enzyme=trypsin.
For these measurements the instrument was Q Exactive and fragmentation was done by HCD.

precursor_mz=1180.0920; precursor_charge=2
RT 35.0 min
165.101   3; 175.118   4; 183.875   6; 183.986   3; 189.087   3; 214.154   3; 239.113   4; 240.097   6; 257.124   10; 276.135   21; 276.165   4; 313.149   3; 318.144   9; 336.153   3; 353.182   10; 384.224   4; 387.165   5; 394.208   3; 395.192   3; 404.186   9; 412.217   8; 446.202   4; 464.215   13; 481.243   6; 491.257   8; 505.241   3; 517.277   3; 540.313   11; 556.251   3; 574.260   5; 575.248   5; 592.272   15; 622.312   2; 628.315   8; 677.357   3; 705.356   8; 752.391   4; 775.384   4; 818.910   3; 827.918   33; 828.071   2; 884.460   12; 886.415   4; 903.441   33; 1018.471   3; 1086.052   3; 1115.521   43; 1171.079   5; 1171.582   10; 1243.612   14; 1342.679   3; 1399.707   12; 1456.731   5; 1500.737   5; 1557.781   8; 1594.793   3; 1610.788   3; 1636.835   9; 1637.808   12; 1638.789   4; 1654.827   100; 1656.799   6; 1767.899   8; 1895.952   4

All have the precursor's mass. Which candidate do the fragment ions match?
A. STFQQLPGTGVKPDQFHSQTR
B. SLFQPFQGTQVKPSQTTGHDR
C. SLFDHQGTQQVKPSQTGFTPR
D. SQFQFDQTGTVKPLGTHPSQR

It's A: STFQQLPGTGVKPDQFHSQTR. Series b and y, matched ions: 25 for A, 2 for B, 2 for C and 1 for D.

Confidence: very high
Fragment assignments:
- 175.118: y1
- 189.087: b2
- 257.124: int. QQ
- 276.135: int. FQ
- 276.165: y2
- 313.149: int. PGTG
- 318.144: b3-H2O
- 336.153: b3
- 412.217: int. PGTGV
- 446.202: b4-H2O
- 464.215: b4
- 491.257: y4
- 505.241: int. TFQQ
- 517.277: int. FQQL
- 540.313: int. PGTGVK
- 574.260: b5-H2O
- 575.248: b5-NH3
- 592.272: b5
- 622.312: y10++
- 628.315: y5
- 677.357: a6
- 705.356: b6
- 775.384: y6
- 818.910: y15-H2O++
- 827.918: y15++
- 884.460: y16++
- 886.415: y7-NH3
- 903.441: y7
- 1018.471: y8
- 1086.052: y19++
- 1115.521: y9
- 1171.079: parent-H2O++
- 1171.582: parent-NH3++
- 1243.612: y10
- 1342.679: y11
- 1399.707: y12
- 1456.731: b14
- 1557.781: y14
- 1637.808: y15-NH3
- 1654.827: y15
- 1767.899: y16
- 1895.952: y17